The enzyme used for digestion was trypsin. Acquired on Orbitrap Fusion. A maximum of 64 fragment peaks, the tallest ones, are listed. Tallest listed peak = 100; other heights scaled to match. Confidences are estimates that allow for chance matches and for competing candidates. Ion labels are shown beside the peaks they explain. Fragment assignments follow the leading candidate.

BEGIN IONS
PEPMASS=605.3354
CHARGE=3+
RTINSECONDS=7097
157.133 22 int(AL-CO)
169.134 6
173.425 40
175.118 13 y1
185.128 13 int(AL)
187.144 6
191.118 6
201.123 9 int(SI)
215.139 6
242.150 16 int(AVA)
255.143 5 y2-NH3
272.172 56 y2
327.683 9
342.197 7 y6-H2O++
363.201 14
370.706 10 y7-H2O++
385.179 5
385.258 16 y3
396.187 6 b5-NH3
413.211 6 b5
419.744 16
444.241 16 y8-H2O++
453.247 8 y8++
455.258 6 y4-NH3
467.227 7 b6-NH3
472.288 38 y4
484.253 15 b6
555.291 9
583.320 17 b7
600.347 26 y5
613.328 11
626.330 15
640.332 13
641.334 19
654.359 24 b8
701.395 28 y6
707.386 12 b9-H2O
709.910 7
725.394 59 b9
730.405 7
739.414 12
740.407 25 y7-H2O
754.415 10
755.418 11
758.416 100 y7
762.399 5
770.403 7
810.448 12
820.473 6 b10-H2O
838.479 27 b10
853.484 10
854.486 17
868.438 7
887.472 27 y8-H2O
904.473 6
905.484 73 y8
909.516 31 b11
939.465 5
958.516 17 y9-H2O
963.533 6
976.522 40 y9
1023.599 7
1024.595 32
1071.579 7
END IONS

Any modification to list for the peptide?
No.

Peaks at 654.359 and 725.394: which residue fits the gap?
It works out to 71.035, which fits alanine (A) (residue mass 71.037).

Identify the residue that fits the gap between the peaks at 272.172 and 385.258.
Spacing 113.086 -> leucine or isoleucine (L/I), residue mass 113.084.

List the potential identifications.
VGGAQAVAALAFGTQSIPR
Probability correct: 99%

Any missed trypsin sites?
No.